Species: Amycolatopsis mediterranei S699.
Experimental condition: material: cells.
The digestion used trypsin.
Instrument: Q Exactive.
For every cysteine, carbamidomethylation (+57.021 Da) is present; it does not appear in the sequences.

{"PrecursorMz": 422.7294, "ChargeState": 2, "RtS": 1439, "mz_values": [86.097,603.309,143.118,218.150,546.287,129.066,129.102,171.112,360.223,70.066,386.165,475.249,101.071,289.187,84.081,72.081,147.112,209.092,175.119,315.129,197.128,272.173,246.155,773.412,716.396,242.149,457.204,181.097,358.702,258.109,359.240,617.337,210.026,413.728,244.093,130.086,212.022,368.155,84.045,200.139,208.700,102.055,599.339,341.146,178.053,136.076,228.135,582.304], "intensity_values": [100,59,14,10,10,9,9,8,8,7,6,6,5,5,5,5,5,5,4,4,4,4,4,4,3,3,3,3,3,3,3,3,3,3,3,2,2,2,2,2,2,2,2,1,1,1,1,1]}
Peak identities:
mz,ion
147.112,y1 +K
218.150,y2 +A
289.187,y3 +A
360.223,y4 +A
475.249,y5 +D
546.287,y6 +A
603.309,y7 +G
716.396,y8 +L
358.702,y8(2+)
773.412,y9 +G
129.066,b2 +AG
242.149,b3 +L
129.102,y1-18
130.086,y1-17
200.139,y2-18
101.071,a2
413.728,p-18(2+)
143.118,internal GL-28
171.112,internal GL
228.135,internal GLG
244.093,internal GAD
258.109,internal ADA
315.129,internal GADA
84.081,immonium K-17
86.097,immonium L/I
Best hit: AGLGADAAAK (confidence 99%)
Modified residues: none
Formula: C35H61N11O13
Calculated mass: 843.4450 Da
Error: -0.9 ppm
Bonds covered: 9 of 9
Organism: Amycolatopsis mediterranei
Precursor neutral mass: 843.444 Da